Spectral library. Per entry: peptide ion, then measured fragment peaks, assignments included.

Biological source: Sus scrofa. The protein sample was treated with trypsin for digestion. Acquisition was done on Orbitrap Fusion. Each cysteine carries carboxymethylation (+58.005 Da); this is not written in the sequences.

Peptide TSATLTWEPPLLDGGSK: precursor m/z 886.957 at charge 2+
(173.460 3) (173.472 41) (173.506 3)
(204.088 2) (215.138 2) [internal TL] (233.091 2)
(242.113 6) [b_3-H2O] (260.124 2) [b_3] (261.087 2)
(288.135 2) [internal TW] (318.182 4) (325.150 2)
(343.162 10) [b_4-H2O] (346.176 3) (348.187 6) [y_4]
(355.197 3) (360.155 6) (361.169 8) [b_4]
(417.181 2) (417.250 2) (429.234 2)
(431.193 3) (438.234 7) (446.255 3)
(456.247 9) [b_5-H2O] (463.216 4) [y_5] (474.256 4) [b_5]
(521.271 3) (536.308 5) [internal PPLLD] (539.284 7)
(557.294 6) [b_6-H2O] (575.305 2) [b_6] (576.300 5) [y_6]
(613.286 2) (707.346 2) (725.357 5)
(743.372 6) [b_7-H2O] (755.389 3) (786.438 6) [y_8]
(801.047 2) (801.379 2) (828.389 4)
(854.394 4) (865.475 6) [y_9-H2O] (872.416 8) [b_8-H2O]
(877.916 2) (878.441 4) [p-NH3^2+] (880.447 4)
(883.488 100) [y_9] (942.441 4) (942.947 6)
(970.465 2) (977.971 3) (978.465 7)
(982.488 3) (994.520 11) [y_10-H2O] (1012.531 22) [y_10]
(1027.496 3) (1028.481 2) (1158.041 4)
(1198.609 25) [y_11] (1299.656 24) [y_12] (1300.659 25) [y_12 iso1]
(1412.745 4) [y_13]
Probability: 99%

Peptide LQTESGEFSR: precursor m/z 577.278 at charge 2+
(129.102 1) (131.118 17) (175.119 4) [y_1]
(197.128 1) (203.103 1) [internal TE-CO] (208.097 4)
(213.087 2) [internal TE-H2O] (214.155 1) [a_2] (225.123 14) [b_2-NH3]
(226.124 1) [b_2-NH3 iso1] (230.115 1) [internal QT] (231.098 2) [internal TE]
(242.150 33) [b_2] (251.104 1) (262.150 3) [y_2]
(318.127 1) [internal TES] (324.120 1) (325.188 2) [b_3-H2O]
(326.172 1) [b_3-NH3] (343.198 6) [b_3] (355.070 2)
(409.219 8) [y_3] (411.248 1) (447.700 4) [y_8-H2O^2+]
(454.229 1) [b_4-H2O] (469.761 2) (471.754 2)
(476.549 1) (476.886 2) (494.211 1)
(502.726 6) (511.731 13) [y_9-H2O^2+] (520.738 1) [y_9^2+]
(523.773 16) (538.260 3) [y_4] (538.572 4)
(538.906 3) (539.247 2) (550.754 2)
(551.254 3) (551.745 1) (559.269 3) [b_5]
(559.763 10) (568.279 10) (570.906 1)
(571.244 2) (595.283 12) [y_5] (664.307 1) [y_6-H2O]
(682.315 31) [y_6] (737.439 1) (793.348 2) [y_7-H2O]
(811.357 20) [y_7] (811.531 1) (868.380 2)
(876.395 1) (894.392 6) [y_8-H2O] (895.383 2) [y_8-NH3]
(912.404 100) [y_8] (1005.424 1) (1023.436 8) [y_9-NH3]
(1040.453 2)
Probability: 99%